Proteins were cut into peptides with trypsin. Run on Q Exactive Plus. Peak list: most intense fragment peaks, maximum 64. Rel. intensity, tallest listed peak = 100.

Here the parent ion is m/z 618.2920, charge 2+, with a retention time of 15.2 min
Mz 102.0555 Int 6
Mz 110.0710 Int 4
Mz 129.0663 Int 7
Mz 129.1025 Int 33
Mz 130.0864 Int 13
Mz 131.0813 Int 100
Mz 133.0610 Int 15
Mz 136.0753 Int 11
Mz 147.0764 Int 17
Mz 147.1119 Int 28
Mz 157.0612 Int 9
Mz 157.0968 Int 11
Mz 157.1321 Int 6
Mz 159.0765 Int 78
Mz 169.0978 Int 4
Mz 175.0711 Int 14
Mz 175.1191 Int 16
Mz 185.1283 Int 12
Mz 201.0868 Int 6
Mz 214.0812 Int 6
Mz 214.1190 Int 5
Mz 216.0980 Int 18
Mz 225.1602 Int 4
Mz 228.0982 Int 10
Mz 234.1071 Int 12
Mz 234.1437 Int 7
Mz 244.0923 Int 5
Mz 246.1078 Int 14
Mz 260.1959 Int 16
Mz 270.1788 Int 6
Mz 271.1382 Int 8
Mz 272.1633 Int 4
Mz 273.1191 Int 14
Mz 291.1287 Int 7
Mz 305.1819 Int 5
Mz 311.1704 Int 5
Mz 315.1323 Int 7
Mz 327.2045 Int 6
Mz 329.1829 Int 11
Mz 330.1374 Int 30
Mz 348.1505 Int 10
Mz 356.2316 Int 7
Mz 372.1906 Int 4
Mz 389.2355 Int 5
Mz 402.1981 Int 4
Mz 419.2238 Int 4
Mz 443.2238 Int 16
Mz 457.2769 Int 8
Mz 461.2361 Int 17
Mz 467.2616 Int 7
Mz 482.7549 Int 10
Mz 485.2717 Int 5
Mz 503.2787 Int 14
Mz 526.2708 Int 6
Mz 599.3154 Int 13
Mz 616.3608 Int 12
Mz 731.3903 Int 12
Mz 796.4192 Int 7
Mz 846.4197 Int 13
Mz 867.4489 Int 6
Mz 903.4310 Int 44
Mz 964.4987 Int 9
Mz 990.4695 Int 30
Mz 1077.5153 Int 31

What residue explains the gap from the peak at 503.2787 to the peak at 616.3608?
The spacing comes out at 113.0821. That corresponds to leucine or isoleucine (L/I), residue mass 113.0841.

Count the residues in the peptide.
12 residues in total.

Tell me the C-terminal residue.
K = lysine.

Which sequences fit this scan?
1. SASSGDDLNEIK | almost certain

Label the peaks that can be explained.
immonium E 102.0555, y1-H2O+ 129.1025, y1-NH3+ 130.0864, a2+ 131.0813, int(SS-CO) 147.0764, y1+ 147.1119, int(SS-H2O) 157.0612, b2+ 159.0765, int(SS) 175.0711, int(NE-CO) 216.0980, b3-H2O+ 228.0982, int(NE) 244.0923, b3+ 246.1078, y2+ 260.1959, b4-H2O+ 315.1323, y3+ 389.2355, y8-H2O++ 443.2238, y4-H2O+ 485.2717, y4+ 503.2787, y5+ 616.3608, y6+ 731.3903, y7+ 846.4197, y8+ 903.4310, y9+ 990.4695, y10+ 1077.5153

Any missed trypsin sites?
The peptide contains none.

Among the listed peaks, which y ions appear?
y1, y2, y3, y4, y5, y6, y7, y8, y9 and y10.

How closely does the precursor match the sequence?
m/z (calc) = 618.2911; error = +1.4 ppm.